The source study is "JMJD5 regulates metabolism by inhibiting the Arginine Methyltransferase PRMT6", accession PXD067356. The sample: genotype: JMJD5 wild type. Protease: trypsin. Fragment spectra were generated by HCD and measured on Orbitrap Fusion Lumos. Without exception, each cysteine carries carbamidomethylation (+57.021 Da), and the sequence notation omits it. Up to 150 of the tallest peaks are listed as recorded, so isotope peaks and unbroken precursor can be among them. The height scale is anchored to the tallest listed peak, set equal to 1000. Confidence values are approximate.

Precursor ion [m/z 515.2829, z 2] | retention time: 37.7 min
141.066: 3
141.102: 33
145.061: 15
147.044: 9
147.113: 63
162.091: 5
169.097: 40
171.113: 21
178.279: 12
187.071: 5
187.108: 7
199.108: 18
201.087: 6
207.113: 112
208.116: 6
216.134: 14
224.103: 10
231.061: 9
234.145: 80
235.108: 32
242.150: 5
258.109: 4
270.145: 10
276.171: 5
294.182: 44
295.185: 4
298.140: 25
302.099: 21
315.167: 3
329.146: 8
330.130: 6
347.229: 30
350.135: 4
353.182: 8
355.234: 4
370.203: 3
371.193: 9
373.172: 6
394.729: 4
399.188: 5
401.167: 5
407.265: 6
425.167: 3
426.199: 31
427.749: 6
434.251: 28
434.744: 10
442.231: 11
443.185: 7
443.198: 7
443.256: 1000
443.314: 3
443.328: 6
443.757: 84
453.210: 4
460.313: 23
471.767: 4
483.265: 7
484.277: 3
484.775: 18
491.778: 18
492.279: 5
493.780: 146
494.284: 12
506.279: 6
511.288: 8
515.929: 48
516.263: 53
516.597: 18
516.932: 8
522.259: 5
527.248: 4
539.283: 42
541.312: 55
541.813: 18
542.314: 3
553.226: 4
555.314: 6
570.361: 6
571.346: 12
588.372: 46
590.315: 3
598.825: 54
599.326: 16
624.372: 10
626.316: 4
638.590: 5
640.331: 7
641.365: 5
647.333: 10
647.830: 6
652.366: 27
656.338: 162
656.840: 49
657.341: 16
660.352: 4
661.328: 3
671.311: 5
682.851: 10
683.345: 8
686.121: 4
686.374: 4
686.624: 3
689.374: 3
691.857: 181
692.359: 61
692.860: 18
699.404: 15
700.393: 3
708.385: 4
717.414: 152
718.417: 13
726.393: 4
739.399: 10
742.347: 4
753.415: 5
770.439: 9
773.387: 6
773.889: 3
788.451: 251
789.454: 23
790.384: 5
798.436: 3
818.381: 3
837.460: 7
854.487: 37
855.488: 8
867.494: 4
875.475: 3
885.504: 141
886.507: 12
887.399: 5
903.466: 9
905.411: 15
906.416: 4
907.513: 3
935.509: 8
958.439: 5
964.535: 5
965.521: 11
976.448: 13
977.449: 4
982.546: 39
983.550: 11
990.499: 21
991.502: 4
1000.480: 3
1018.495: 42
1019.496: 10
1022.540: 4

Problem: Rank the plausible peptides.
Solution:
1. (+43.01)-TPAEQLLSK	high

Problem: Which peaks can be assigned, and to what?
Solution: 147.11 y1, 234.15 y2, 347.23 y3, 460.31 y4, 588.37 y5, 717.41 y6, 788.45 y7, 394.73 y7++, 885.50 y8, 443.26 y8++, 145.06 b1, 216.13 y2-H2O, 570.36 y5-H2O, 571.35 y5-NH3, 699.40 y6-H2O, 700.39 y6-NH3, 770.44 y7-H2O, 867.49 y8-H2O, 434.25 y8-H2O++, 434.74 y8-NH3++, 224.10 b2-H2O, 553.23 b5-NH3, 506.28 precursor-H2O++, 141.10 internal-PA-CO, 169.10 internal-PA, 201.09 internal-AE, 242.15 internal-QL, 258.11 internal-EQ, 298.14 internal-PAE, 329.15 internal-AEQ, 353.18 internal-EQL-H2O, 355.23 internal-QLL, 371.19 internal-EQL, 426.20 internal-PAEQ, 442.23 internal-AEQL, 484.28 internal-EQLL, 539.28 internal-PAEQL, 652.37 internal-PAEQLL, 443.76 y8++ 13C, 718.42 y6 13C, 789.45 y7 13C, 886.51 y8 13C

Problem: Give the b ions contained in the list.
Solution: b1.